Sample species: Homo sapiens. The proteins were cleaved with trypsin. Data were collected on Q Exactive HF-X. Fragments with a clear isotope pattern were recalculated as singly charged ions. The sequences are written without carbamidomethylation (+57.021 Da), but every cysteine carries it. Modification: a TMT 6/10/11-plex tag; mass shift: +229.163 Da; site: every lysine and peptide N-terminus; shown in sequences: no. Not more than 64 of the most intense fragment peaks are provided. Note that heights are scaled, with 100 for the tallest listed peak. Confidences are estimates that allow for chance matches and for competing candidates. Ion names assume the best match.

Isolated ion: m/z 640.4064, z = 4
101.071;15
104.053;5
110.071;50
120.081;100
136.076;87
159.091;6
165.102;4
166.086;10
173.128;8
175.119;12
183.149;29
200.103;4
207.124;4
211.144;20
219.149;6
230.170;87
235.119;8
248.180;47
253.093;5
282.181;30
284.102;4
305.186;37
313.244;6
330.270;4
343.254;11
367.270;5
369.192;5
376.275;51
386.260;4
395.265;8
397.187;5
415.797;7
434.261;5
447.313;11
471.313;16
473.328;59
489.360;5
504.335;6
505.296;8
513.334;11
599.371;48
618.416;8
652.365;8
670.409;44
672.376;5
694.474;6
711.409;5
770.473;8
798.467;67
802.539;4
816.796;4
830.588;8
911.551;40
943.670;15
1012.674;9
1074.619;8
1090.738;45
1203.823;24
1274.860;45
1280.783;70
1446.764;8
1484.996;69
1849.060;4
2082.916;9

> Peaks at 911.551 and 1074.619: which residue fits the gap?
Taking the difference yields 163.068, in agreement with tyrosine (Y), residue mass 163.063.

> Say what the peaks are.
376.28 = y1+ +K, 473.33 = y2+ +P, 830.59 = y3+ +K, 415.80 = y3++, 943.67 = y4+ +I, 1090.74 = y5+ +F, 1203.82 = y6+ +I, 1274.86 = y7+ +A, 694.47 = y8++ +I, 1485.00 = y9+ +P, 343.25 = b1+ +L, 471.31 = b2+ +Q, 599.37 = b3+ +Q, 670.41 = b4+ +A, 798.47 = b5+ +Q, 911.55 = b6+ +L, 1074.62 = b7+ +Y, 770.47 = a5+, 183.15 = internal PI-CO, 200.10 = internal QA, 211.14 = internal PI, 282.18 = internal PIA, 395.27 = internal PIAI, 618.42 = internal FIK, 101.07 = imm. Q, 120.08 = imm. F, 136.08 = imm. Y, 230.17 = cleaved tag

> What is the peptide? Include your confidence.
LQQAQLYPIAIFIKPK
How sure: 99%

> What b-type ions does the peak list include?
b1, b2, b3, b4, b5, b6 and b7.